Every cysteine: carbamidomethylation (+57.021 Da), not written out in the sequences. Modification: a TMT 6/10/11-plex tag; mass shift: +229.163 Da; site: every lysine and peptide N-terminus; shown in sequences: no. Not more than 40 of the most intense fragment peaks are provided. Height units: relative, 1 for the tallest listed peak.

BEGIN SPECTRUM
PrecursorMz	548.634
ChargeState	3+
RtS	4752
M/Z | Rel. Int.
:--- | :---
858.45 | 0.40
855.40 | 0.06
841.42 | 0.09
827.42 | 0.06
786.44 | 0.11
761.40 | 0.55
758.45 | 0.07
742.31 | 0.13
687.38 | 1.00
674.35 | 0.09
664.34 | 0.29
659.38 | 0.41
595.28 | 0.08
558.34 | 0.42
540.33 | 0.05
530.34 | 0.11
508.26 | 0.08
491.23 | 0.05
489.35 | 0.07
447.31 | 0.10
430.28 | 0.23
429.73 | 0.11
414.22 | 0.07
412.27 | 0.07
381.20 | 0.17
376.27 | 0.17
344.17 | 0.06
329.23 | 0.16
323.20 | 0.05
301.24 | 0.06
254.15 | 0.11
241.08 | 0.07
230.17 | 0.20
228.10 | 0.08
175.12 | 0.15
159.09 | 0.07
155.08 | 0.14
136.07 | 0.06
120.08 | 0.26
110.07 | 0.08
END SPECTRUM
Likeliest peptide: VTQEVPPGVFWR
Confidence: 99%
Other candidates: none close
Calculated mass: 1642.9034 Da | From protein: Teneurin-2 (Tenm2, Q9WTS5) | Residues: 457-468 | Order not shown by the fragments: G8-V9, F10-W11
Peak identities:
- 687.38: b4
- 761.40: y6
- 558.34: b3
- 659.38: a4
- 858.45: y7
- 664.34: y5
- 120.08: Imm-F
- 430.28: b2
- 230.17: cleaved tag
- 381.20: y6 2+
- 329.23: b1
- 175.12: y1
- 155.08: internal PG
- 429.73: y7 2+
- 254.15: internal PGV
- 530.34: a3
- 786.44: b5
- 841.42: y7-NH3
- 508.26: y3
- 758.45: a5
- 412.27: b2-H2O
- 159.09: Imm-W
- 344.17: y2-NH3
- 301.24: a1
- 540.33: b3-H2O
- 491.23: y3-NH3

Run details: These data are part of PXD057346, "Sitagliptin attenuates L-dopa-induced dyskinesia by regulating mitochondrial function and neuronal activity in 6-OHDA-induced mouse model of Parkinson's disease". The analysed material came from Mus musculus. The sample: run type: fraction series; material: striatum; mixed conditions: vehicle + L-dopa and sitagliptin + L-dopa; fraction: fraction 07. Digest: trypsin. Acquisition details: instrument Orbitrap Exploris 240, fragmentation HCD.